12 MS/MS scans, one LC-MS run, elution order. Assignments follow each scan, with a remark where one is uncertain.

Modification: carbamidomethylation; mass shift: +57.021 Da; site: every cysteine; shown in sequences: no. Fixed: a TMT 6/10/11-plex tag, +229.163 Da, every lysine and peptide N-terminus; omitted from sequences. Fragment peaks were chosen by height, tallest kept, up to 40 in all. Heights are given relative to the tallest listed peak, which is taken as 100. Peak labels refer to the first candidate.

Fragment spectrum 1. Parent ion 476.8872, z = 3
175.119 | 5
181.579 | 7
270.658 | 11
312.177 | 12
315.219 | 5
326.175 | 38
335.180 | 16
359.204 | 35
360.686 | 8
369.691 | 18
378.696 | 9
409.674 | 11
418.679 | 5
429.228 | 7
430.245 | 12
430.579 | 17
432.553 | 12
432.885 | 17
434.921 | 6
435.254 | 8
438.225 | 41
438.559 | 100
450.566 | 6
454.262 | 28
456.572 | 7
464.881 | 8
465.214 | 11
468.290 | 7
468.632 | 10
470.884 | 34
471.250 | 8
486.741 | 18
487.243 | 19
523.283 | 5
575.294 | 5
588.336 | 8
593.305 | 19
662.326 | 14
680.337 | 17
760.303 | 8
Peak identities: y1 +R at 175.119; y3 +PS at 359.204; y5 +FS at 593.305; y6 +S at 680.337; b2 +SH at 454.262; b5 2+ +S[+79.9663]QS at 418.679; y5-H2O at 575.294; y6-H2O at 662.326; b3-H3PO4 at 523.283; b4-H3PO4 2+ at 326.175; b5-H3PO4 2+ at 369.691; b5-H2O 2+ at 409.674; b7-H3PO4 2+ at 486.741; precursor-H2O 3+ at 470.884; b7-H3PO4 2+ isotope at 487.243
Peptide: SHS[+79.9663]QSFSPSR
Confidence in the match: about even, 50%
Next best: SHSQS[+79.9663]FSPSR (less likely, 35%); SHSQSFS[+79.9663]PSR (less likely, 10%)
The site of the modification is ambiguous.

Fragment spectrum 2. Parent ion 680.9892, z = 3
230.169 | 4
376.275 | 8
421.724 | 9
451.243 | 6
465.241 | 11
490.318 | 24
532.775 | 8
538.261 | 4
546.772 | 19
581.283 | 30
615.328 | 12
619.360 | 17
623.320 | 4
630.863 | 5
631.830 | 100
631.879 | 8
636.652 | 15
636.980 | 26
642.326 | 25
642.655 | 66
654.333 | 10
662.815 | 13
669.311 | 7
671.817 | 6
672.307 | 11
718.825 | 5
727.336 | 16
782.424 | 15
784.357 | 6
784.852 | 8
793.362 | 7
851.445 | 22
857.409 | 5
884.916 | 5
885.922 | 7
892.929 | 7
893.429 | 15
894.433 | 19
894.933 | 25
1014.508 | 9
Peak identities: y1 +K at 376.275; y2 +N at 490.318; y3 +E at 619.360; y4 +Y at 782.424; b5 2+ at 421.724; b6 2+ +S at 465.241; b7 2+ +Y at 546.772; y5-H3PO4 at 851.445; y6-H3PO4 at 1014.508; b7-NH3 2+ at 538.261; b8-H3PO4 2+ at 581.283; b9-H3PO4 2+ at 662.815; b10-H3PO4 2+ at 727.336; b11-H3PO4 2+ at 784.357; tag ion at 230.169; b11-H3PO4 2+ isotope at 784.852
Peptide: RNNNNSYS[+79.9663]YENK
Confidence in the match: almost certain, 99%

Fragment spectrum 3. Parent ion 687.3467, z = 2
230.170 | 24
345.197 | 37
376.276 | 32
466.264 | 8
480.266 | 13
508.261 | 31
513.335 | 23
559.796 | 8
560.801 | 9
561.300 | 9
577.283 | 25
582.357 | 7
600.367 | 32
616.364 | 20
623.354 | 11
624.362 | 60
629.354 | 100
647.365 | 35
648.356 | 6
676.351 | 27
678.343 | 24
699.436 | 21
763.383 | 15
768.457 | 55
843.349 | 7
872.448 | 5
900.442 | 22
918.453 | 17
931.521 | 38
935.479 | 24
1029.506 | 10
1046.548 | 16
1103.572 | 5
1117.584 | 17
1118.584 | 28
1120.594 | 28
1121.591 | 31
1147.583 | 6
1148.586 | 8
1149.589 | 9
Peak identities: y1 +K at 376.276; y2 +H at 513.335; y3 +S at 600.367; y4 +V at 699.436; y6 +YS[+79.9663] at 1029.506; b1 +D at 345.197; b2 +Y at 508.261; y3-H2O at 582.357; y5-H3PO4 at 768.457; y6-H3PO4 at 931.521; y6-H3PO4 2+ at 466.264; b3-H3PO4 at 577.283; b4-H3PO4 at 676.351; b5-H3PO4 at 763.383; b5-H2O at 843.349; b6-H3PO4 at 900.442; a2 at 480.266; precursor-H2O 2+ at 678.343; tag ion at 230.170
Peptide: DYS[+79.9663]VSHK
Confidence in the match: almost certain, 99%

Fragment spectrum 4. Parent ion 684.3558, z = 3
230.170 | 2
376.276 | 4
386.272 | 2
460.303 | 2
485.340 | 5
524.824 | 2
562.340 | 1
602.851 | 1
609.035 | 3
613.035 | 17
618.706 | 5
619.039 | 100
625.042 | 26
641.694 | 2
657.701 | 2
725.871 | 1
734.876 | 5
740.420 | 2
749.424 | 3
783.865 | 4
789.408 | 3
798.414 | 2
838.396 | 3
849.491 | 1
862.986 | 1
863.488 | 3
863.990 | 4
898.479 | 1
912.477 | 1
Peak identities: y1 +K at 376.276; y3 +AD at 562.340; y4 2+ +K at 460.303; y5 2+ +E at 524.824; y9 2+ at 783.865; b1 +R at 386.272; b2 +V at 485.340; b10 2+ at 838.396; y7-H3PO4 2+ at 602.851; y9-H3PO4 2+ at 734.876; b10-H3PO4 2+ at 789.408; tag ion at 230.170
Peptide: RVPS[+79.9663]SS[+79.9663]EKADK
Confidence in the match: about even, 55%
Next best: RVPS[+79.9663]S[+79.9663]SEKADK (about even, 40%)
The site of the modification is ambiguous.

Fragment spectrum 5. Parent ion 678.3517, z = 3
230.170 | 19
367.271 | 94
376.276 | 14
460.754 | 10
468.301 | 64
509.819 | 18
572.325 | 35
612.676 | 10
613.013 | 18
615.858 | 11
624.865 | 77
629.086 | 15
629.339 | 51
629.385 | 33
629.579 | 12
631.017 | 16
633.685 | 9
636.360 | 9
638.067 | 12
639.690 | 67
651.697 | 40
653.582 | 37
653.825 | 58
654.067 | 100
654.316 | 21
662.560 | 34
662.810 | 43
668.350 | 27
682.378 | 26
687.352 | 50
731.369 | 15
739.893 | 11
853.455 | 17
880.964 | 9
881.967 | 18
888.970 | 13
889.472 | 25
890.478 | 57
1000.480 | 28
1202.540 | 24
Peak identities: y1 +K at 376.276; y2 2+ +K at 367.271; y4 2+ +SD at 468.301; y8 2+ at 731.369; b3 +NID at 572.325; b4 +D at 687.352; y5-H3PO4 2+ at 509.819; y7-H3PO4 2+ at 624.865; y8-H3PO4 2+ at 682.378; y9-H3PO4 2+ at 739.893; b7-H3PO4 at 1000.480; b9-H3PO4 at 1202.540; tag ion at 230.170
Peptide: NIDDTET[+79.9663]SDKK
Confidence in the match: about even, 50%
Next best: NIDDTETS[+79.9663]DKK (about even, 40%); NIDDT[+79.9663]ETSDKK (less likely, 5%)
The site of the modification is ambiguous.

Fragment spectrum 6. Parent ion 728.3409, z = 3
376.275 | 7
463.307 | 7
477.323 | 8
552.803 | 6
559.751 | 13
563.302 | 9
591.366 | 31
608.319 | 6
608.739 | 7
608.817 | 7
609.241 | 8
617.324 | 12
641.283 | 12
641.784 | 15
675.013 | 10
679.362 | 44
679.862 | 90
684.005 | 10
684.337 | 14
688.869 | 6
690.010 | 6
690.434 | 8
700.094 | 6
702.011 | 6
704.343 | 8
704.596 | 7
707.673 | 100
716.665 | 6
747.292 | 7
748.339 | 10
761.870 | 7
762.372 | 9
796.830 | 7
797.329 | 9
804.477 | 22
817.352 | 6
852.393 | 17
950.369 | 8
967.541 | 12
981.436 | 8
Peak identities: y1 +K at 376.275; y2 +T at 477.323; y3 +N at 591.366; y4 +V at 690.434; y5 +N at 804.477; y6 +Y at 967.541; y7 2+ +H at 552.803; y8 2+ +E at 617.324; y11 2+ +SSD at 761.870; b6 at 950.369; b8 2+ +EH at 608.739; b10 2+ +YN at 747.292; b11 2+ +V at 796.830; y8-H2O 2+ at 608.319; y8-NH3 2+ at 608.817; b3-H3PO4 at 563.302; b6-H3PO4 at 852.393; b7-H3PO4 at 981.436; b8-H3PO4 2+ at 559.751; b9-H3PO4 2+ at 641.283; b8 2+ isotope at 609.241; b9-H3PO4 2+ isotope at 641.784; y11 2+ isotope at 762.372; b11 2+ isotope at 797.329
Peptide: S[+79.9663]YTSSDEHYNVNTK
Confidence in the match: about even, 55%
Next best: SYT[+79.9663]SSDEHYNVNTK (less likely, 35%); SYTS[+79.9663]SDEHYNVNTK (less likely, 5%)
The site of the modification is ambiguous.

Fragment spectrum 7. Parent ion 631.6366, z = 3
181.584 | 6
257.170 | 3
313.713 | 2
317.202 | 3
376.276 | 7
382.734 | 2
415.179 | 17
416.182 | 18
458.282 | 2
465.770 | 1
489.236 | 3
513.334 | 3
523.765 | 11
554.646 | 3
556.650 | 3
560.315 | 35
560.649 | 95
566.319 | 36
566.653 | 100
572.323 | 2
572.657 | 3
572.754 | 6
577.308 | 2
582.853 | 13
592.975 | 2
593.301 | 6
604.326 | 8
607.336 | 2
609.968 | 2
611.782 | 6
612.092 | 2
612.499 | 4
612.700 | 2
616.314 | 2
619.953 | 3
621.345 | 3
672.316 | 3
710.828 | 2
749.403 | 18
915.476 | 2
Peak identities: y1 +K at 376.276; y2 +H at 513.334; y2 2+ at 257.170; y3 2+ +L at 313.713; y7 2+ at 572.754; b2 +DI at 458.282; b3 +Y at 621.345; b4 +Q at 749.403; y7-H3PO4 2+ at 523.765; b6-H3PO4 at 915.476; a1 at 317.202
Peptide: DIYQPS[+79.9663]SS[+79.9663]LHK
Confidence in the match: less likely, 35%
Next best: DIYQPSS[+79.9663]S[+79.9663]LHK (less likely, 30%); DIYQPS[+79.9663]S[+79.9663]SLHK (less likely, 20%)
The site of the modification is ambiguous.

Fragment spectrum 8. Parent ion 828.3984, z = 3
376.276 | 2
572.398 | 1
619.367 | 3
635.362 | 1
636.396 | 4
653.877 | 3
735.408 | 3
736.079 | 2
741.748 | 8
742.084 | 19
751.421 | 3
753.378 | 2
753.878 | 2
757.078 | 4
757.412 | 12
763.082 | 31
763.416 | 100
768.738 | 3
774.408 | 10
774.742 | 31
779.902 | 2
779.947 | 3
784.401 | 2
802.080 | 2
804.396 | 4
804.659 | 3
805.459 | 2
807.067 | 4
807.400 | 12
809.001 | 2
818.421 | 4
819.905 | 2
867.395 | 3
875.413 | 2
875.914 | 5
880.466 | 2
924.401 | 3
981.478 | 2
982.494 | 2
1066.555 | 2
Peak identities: y1 +K at 376.276; y3 +IM[+15.9949] at 636.396; y4 +D at 751.421; y5 +E at 880.466; y6 2+ +K at 619.367; y8 2+ +YS[+79.9663] at 784.401; b3 +EYL at 635.362; b10 2+ at 924.401; y3-CH4SO at 572.398; y7-H3PO4 2+ at 653.877; y8-H3PO4 2+ at 735.408; b5-H3PO4 at 818.421; b8-H3PO4 2+ at 753.378; b10-H3PO4 2+ at 875.413; precursor-CH4SO 3+ at 807.067; b8-H3PO4 2+ isotope at 753.878; b10-H3PO4 2+ isotope at 875.914
Peptide: EYLNS[+79.9663]YS[+79.9663]KEDIM[+15.9949]K
Confidence in the match: highly likely, 90%

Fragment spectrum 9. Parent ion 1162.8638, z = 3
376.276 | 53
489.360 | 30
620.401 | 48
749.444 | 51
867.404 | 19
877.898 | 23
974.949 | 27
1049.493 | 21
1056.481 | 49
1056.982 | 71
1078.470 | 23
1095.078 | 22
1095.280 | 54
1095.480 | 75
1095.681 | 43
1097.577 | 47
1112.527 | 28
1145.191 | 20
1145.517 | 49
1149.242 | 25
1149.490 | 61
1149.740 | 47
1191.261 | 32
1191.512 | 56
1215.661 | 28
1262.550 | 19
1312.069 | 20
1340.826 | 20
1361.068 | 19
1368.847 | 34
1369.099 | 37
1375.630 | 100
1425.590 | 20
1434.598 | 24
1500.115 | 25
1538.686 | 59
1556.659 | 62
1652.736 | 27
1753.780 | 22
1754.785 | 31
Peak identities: y1 +K at 376.276; y2 +L at 489.360; y3 +M at 620.401; y4 +E at 749.444; y13 2+ at 867.404; y15 2+ +NT at 974.949; y16 2+ +Y at 1056.481; b10 at 1262.550; b11 +I at 1375.630; b12 +Y at 1538.686; b13 +N at 1652.736; b14 +T at 1753.780; y16 2+ isotope at 1056.982; b14 isotope at 1754.785
Peptide: GNQNDSTNDSIYNTSSNNSS[+79.9663]NTLEMLK
Confidence in the match: less likely, 35%
Next best: GNQNDSTNDSIYNTSSNNSSNT[+79.9663]LEMLK (less likely, 20%); GNQNDSTNDSIYNTSSNNS[+79.9663]SNTLEMLK (less likely, 20%); GNQNDSTNDSIYNTSS[+79.9663]NNSSNTLEMLK (less likely, 5%); another sequence or form (less likely, 20%)
The site of the modification is ambiguous.

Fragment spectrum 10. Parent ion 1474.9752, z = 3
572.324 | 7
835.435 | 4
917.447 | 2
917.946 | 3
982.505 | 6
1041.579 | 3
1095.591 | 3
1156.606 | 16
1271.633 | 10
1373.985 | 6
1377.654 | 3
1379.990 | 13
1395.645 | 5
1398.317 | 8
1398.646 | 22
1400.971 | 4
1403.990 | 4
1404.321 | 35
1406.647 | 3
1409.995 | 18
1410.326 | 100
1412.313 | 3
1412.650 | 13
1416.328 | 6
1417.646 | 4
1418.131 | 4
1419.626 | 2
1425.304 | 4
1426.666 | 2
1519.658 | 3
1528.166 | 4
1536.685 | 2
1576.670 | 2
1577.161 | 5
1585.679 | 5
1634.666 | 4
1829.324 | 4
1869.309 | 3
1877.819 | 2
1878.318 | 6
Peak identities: y5 at 835.435; y6 +F at 982.505; y7 +L at 1095.591; b3 +NID at 572.324; b7 at 1041.579; b8 +D at 1156.606; b9 +D at 1271.633; b13 2+ at 917.447; b13 2+ isotope at 917.946
Peptide: NIDNELIDDRYNESNNNCS[+79.9663]ETS[+79.9663]NNLLFSENEK
Confidence in the match: less likely, 25%
Next best: NIDNELIDDRYNES[+79.9663]NNNCSETS[+79.9663]NNLLFSENEK (less likely, 20%); NIDNELIDDRYNES[+79.9663]NNNCS[+79.9663]ETSNNLLFSENEK (less likely, 15%); NIDNELIDDRYNESNNNCSET[+79.9663]S[+79.9663]NNLLFSENEK (less likely, 10%); another sequence or form (less likely, 30%)
The site of the modification is ambiguous.

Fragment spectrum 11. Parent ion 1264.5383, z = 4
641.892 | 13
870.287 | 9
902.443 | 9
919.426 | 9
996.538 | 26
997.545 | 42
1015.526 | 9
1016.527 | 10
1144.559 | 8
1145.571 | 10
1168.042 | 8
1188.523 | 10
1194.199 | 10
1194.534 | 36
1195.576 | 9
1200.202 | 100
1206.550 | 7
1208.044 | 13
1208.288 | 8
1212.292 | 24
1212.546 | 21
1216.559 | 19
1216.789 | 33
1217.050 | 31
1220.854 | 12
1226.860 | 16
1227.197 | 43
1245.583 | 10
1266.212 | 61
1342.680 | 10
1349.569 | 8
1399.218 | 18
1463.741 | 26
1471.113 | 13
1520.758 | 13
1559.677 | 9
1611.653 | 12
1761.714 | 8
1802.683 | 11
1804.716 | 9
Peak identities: y17 2+ at 1208.044; b6 at 902.443; b7 +I at 1015.526; b8 +E at 1144.559; b7 isotope at 1016.527; b8 isotope at 1145.571
Peptide: NDTENVIETYENNAS[+79.9663]LNES[+79.9663]NDEENEDEYYYDRIGTFK
Confidence in the match: less likely, 15%
Next best: NDTENVIETYENNAS[+79.9663]LNESNDEENEDEYYYDRIGT[+79.9663]FK (less likely, 10%); NDTENVIETYENNASLNES[+79.9663]NDEENEDEYYYDRIGT[+79.9663]FK (less likely, 10%); NDTENVIET[+79.9663]YENNAS[+79.9663]LNESNDEENEDEYYYDRIGTFK (less likely, 5%); another sequence or form (about even, 60%)
The site of the modification is ambiguous.

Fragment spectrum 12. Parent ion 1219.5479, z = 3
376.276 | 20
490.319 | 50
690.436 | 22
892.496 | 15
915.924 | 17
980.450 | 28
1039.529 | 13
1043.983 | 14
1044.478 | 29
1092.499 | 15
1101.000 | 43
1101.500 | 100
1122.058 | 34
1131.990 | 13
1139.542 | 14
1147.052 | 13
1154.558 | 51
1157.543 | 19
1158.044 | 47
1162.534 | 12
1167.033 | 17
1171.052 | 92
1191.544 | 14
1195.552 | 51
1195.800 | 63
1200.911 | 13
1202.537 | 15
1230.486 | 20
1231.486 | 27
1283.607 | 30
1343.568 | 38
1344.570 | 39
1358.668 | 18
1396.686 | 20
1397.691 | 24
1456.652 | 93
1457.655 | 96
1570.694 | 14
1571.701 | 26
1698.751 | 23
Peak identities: y1 +K at 376.276; y2 +N at 490.319; y4 +SI at 690.436; y6 +SD at 892.496; y7 +M[+15.9949] at 1039.529; y8 +D at 1154.558; y9 +E at 1283.607; y10 +L at 1396.686; y16 2+ at 1043.983; y17 2+ +N at 1101.000; y18 2+ +L at 1157.543; b8 at 1230.486; b9 +L at 1343.568; b10 +L at 1456.652; b11 +N at 1570.694; b12 +Q at 1698.751; b10-H3PO4 at 1358.668; y16 2+ isotope at 1044.478; y17 2+ isotope at 1101.500; y18 2+ isotope at 1158.044; b8 isotope at 1231.486; b9 isotope at 1344.570; y10 isotope at 1397.691; b10 isotope at 1457.655; b11 isotope at 1571.701
Peptide: ELSES[+79.9663]DMELLNQENDGFLEDM[+15.9949]SDSINK
Confidence in the match: about even, 55%
Next best: ELS[+79.9663]ESDMELLNQENDGFLEDM[+15.9949]SDSINK (about even, 45%)
The site of the modification is ambiguous.

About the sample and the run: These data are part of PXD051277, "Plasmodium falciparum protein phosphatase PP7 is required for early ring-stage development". The sample comes from Plasmodium falciparum 3D7. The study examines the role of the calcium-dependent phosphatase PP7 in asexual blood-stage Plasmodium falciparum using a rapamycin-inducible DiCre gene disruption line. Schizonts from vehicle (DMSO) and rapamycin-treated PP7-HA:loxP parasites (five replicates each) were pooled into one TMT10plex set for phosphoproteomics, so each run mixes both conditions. Saponin-lysed schizont pellets, urea lysis, LysC/trypsin digestion, TMT10plex labelling and pooling, SMOAC (TiO2 then Fe-NTA) phosphopeptide enrichment, basic reversed-phase fractionation; Orbitrap Eclipse with HCD MS2 or SPS-MS3 acquisition. Experimental condition: strain: 3D7 DiCre PP7-HA:loxP; material: schizonts (saponin-lysed parasite pellet); medium: RPMI 1640 with Albumax II in human erythrocytes; extract: SMOAC phosphopeptide enrichment, basic reversed-phase fractionation; tmt channels: vehicle (DMSO) vs rapamycin-induced PP7 disruption, 5 each; fraction: fraction 4. The proteins had been digested by trypsin. These are CID spectra acquired on Orbitrap Eclipse.